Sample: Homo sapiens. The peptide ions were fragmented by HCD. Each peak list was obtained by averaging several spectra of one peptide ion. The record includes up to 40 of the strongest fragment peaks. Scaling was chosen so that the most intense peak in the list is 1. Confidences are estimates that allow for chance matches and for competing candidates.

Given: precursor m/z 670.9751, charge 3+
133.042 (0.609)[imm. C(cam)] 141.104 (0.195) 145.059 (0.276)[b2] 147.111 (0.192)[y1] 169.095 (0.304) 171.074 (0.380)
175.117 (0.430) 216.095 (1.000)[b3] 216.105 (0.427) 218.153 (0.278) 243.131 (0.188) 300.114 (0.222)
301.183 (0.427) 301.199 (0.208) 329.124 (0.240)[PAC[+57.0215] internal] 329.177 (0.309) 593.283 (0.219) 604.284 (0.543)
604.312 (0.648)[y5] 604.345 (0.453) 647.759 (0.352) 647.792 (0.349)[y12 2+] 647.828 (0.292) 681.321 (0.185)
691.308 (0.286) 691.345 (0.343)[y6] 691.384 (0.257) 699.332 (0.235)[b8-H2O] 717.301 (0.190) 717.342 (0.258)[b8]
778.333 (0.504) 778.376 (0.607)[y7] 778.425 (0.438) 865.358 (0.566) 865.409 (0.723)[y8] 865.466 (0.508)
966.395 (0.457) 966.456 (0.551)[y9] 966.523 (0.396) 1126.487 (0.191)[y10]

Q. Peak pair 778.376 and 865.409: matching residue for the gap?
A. The two peaks differ by 87.033; this matches serine (S), residue mass 87.032.

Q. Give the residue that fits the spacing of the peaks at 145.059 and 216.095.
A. The spacing of 71.036 matches alanine (A), whose residue mass is 71.037.

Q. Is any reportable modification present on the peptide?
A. Yes, the following: carbamidomethylation on C11 and carbamidomethylation on C17.

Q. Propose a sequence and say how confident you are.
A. SGAIESTAPAC[+57.0215]TSSSPC[+57.0215]SLK
Certainty: confident